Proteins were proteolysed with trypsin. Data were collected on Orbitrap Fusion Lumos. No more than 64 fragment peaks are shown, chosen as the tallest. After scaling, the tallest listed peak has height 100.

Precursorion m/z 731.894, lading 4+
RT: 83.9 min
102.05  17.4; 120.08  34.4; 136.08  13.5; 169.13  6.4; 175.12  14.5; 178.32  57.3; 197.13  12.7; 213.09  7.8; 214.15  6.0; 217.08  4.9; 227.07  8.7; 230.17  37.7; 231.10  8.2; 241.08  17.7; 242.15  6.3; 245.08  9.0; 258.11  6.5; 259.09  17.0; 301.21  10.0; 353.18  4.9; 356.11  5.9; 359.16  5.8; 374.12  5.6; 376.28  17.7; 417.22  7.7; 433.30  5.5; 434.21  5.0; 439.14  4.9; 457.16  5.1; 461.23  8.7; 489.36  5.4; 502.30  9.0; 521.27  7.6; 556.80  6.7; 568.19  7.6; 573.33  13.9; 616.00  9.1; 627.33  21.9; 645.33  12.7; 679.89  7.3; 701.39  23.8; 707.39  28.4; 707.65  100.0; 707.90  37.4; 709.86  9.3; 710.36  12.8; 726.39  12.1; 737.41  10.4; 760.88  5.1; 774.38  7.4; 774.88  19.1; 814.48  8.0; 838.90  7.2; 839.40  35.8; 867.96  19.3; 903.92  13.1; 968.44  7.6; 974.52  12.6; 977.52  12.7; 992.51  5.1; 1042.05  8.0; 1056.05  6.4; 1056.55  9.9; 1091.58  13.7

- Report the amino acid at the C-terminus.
  Arginine, i.e. R.

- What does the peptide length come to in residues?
  22 residues.

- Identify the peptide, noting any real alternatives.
  (tmt)-APNDFNLK(tmt)DFNVGGYIQAVLDR (0.99)

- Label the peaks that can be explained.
  175.12 → y(1)+
502.30 → y(4)+
573.33 → y(5)+
701.39 → y(6)+
814.48 → y(7)+
1091.58 → y(10)+
726.39 → y(13)++
301.21 → b(1)+
627.33 → b(4)+
679.89 → b(8)++
737.41 → b(9)++
867.96 → b(11)++
974.52 → b(14)++
1056.05 → b(15)++
120.08 → immonium F
136.08 → immonium Y
230.17 → whole tag
1056.55 → b(15)++ M+1

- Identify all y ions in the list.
  y1, y4, y5, y6, y7, y10 and y13.

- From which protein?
  Glycogen phosphorylase, muscle form (Pygm, Q9WUB3), residues 249 to 270; it is shared, with other genes numbering 1.

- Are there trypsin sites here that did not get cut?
  Yes: after K8 (1 in all).

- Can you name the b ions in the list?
  b1, b4, b8, b9, b11, b14 and b15.